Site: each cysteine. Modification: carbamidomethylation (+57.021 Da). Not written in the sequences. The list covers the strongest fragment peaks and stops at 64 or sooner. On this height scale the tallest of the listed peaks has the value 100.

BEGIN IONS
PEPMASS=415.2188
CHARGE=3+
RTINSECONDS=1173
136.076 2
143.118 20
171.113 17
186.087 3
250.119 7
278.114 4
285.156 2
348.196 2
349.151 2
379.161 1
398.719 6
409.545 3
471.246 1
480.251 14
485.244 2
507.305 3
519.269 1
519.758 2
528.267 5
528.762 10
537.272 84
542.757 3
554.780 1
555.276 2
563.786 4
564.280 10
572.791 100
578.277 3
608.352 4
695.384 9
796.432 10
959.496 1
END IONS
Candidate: VANYTSTGRFK
Reliability: very high
Chemical formula: C55H86N16O17; Calculated monoisotopic mass: 1242.6357 Da; Bond coverage: 7 of 10; Neutral mass: 1242.635 Da; Order not fixed by the main ion series: G8-K11
Fragment annotation:
mz,ion
507.305,y4
608.352,y5
695.384,y6
348.196,y6^2
796.432,y7
398.719,y7^2
959.496,y8
480.251,y8^2
537.272,y9^2
572.791,y10^2
171.113,b2
285.156,b3
471.246,y8-H2O^2
528.267,y9-H2O^2
528.762,y9-NH3^2
563.786,y10-H2O^2
564.280,y10-NH3^2
143.118,a2
409.545,prec-NH3^3
186.087,internal-AN
250.119,internal-NY-CO
278.114,internal-NY
349.151,internal-ANY
379.161,internal-NYT
136.076,Y immonium

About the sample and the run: Experimental condition: run type: standard. These are HCD spectra. Origin: chemical peptide synthesis.